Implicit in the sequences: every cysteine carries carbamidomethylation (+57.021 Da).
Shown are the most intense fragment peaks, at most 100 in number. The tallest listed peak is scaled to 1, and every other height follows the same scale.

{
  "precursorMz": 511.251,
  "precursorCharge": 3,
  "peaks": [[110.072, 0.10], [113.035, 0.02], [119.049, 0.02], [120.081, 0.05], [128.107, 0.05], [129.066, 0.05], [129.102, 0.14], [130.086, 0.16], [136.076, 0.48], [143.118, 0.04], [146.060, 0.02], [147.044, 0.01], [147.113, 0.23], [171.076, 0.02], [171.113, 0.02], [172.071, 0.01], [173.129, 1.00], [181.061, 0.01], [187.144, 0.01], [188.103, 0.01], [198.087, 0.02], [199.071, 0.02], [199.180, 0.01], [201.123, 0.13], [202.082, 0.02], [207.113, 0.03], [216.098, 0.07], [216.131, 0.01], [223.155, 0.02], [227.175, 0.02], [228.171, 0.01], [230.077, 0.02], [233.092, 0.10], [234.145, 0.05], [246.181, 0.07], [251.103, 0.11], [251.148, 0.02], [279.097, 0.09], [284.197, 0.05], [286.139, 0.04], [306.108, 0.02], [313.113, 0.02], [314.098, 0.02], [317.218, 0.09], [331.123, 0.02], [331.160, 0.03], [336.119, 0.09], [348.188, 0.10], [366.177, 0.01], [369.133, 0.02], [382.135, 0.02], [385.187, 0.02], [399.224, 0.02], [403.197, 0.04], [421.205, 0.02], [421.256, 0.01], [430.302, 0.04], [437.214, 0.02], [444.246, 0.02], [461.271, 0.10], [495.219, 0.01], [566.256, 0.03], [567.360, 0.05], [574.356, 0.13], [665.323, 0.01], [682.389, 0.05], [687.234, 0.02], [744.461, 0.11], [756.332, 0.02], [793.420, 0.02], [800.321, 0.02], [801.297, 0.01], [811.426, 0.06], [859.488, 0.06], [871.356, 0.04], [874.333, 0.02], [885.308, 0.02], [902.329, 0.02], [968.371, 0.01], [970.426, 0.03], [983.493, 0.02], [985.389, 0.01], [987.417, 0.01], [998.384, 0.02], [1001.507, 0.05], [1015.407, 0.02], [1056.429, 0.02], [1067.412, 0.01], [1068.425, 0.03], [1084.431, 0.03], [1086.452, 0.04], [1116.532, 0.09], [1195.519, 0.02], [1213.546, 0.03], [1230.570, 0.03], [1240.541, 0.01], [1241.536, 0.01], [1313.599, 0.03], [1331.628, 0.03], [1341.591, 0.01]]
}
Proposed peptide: SLTNDW[+3.9949]EDHLAVK
Match confidence: good, 90%
Mods: oxidation to kynurenine on W6 | Elemental formula: C66H102N18O24 | Share of listed intensity explained: 54% | Backbone bonds with an ion: 11 of 12 | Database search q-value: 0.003 | Precursor neutral mass: 1530.731 Da
Ion assignments:
110.072  imm. H
129.102  y1-H2O
130.086  y1-NH3
143.118  int. AV-CO
147.113  y1
171.113  int. AV
173.129  a2
188.103  int. TN-CO
198.087  int. TN-H2O
201.123  b2
202.082  int. ND-CO
216.098  int. TN
223.155  int. HL-CO
228.171  y2-H2O
230.077  int. ND
246.181  y2
251.148  int. HL
284.197  int. LAV
306.108  int. DW[+3.9949]
313.113  int. TND-H2O
317.218  y3
331.123  int. TND
366.177  int. DHL
382.135  int. EDH
421.256  int. HLAV
430.302  y4
437.214  int. DHLA
495.219  int. EDHL
567.360  y5
682.389  y6
793.420  y7-H2O
811.426  y7
983.493  y8-H2O
1001.507  y8
1084.431  b9-H2O
1116.532  y9
1213.546  y10-NH3
1230.570  y10
1313.599  y11-H2O
1331.628  y11

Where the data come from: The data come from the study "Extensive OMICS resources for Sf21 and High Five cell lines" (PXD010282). The study's record names Spodoptera frugiperda and Trichoplusia ni. Sample conditions: strain: Sf21; material: cells; extract: tryptic peptides, high pH reversed-phase prefractionated; method: MaxQuant Andromeda peak list, HCD FTMS. Enzyme used for proteolysis: trypsin. Charge deconvolution was applied to those fragments whose charge was readable.